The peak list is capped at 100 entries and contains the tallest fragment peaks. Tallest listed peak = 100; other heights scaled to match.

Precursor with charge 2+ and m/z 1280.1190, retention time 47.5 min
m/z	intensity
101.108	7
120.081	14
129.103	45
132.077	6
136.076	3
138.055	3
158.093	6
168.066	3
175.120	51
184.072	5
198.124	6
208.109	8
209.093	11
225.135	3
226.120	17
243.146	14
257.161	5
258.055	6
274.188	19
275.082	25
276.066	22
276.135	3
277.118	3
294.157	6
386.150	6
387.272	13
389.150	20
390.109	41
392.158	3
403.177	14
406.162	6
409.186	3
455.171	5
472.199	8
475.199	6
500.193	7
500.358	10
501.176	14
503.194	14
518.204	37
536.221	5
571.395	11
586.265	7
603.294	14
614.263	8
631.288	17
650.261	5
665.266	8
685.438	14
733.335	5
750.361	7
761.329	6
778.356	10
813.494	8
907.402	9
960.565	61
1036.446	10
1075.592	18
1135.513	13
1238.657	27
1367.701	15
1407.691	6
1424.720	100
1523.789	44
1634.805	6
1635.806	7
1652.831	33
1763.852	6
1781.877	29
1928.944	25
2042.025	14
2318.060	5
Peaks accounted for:
101.108,a1
120.081,immonium F
136.076,immonium Y
158.093,y1-NH3
175.120,y1
225.135,b2-H2O
226.120,b2-NH3
243.146,b2
257.161,y2-NH3
274.188,y2
275.082,internal NC(+57.02)
276.066,internal C(+57.02)D
276.135,internal FQ
277.118,internal FE
386.150,b3-NH3
387.272,y3
389.150,internal C(+57.02)DL
390.109,internal NC(+57.02)D
403.177,b3
406.162,internal FEE
500.193,b4-H2O
500.358,y4
501.176,b4-NH3
503.194,internal NC(+57.02)DL
518.204,b4
536.221,internal C(+57.02)DLF
571.395,y5
603.294,a5
614.263,b5-NH3
631.288,b5
685.438,y6
750.361,a6
761.329,b6-NH3
778.356,b6
813.494,y7
907.402,b7
960.565,y8
1036.446,b8
1075.592,y9
1135.513,b9
1238.657,y10
1367.701,y11
1407.691,y12-NH3
1424.720,y12
1523.789,y13
1635.806,y14-NH3
1652.831,y14
1763.852,y15-H2O
1781.877,y15
1928.944,y16
2042.025,y17
Plausible peptides:
- KNC(+57.02)DLFEEVGEYDFQNALIVR | 99%
Mods: carbamidomethylation on C3
Chemical formula: C113H171N29O37S
Mass error: +4.8 ppm
Share of listed intensity explained: 85%
Bond coverage: 19 of 20
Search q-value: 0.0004
Protein: Albumin (ALB, P35747)
Precursor neutral mass: 2558.223 Da
Order not fixed by the main ion series: K1-N2

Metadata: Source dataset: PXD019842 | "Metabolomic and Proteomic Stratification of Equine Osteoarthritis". The biological source of the sample is Equus caballus. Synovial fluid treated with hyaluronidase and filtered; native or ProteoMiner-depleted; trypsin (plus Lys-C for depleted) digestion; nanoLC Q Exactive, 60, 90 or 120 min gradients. Experimental condition: material: synovial fluid; extract: native (no depletion). The proteins had been digested by trypsin. MS instrument: Q Exactive.